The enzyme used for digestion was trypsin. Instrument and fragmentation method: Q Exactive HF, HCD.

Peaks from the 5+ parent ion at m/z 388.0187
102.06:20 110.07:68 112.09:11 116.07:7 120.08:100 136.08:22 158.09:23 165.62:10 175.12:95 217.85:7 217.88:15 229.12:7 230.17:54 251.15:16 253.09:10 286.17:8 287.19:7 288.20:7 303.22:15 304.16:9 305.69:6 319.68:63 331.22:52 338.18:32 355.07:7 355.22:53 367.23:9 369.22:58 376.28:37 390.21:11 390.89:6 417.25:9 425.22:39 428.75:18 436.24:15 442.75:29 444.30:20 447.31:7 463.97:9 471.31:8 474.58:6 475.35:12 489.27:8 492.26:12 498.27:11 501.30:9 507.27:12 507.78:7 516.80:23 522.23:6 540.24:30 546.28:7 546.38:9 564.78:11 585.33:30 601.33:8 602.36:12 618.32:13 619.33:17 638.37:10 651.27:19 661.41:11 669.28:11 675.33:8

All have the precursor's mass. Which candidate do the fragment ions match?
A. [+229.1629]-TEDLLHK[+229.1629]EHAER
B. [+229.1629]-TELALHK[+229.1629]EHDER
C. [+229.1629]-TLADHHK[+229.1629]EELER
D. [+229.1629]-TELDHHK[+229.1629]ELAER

C, peptide [+229.1629]-TLADHHK[+229.1629]EELER. b and y ions matched to peaks: 3 for A, 3 for B, 12 for C and 3 for D.

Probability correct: 99%
Assigned peaks: 102.06 [imm E], 110.07 [imm H], 112.09 [imm R-NH3], 158.09 [y1-NH3], 175.12 [y1], 230.17 [intact tag], 303.22 [a1], 304.16 [y2], 331.22 [b1], 417.25 [y3], 436.24 [y8+++], 444.30 [b2], 474.58 [y9+++], 498.27 [y10+++], 516.80 [y6++], 546.28 [y4], 585.33 [y7++], 675.33 [y5]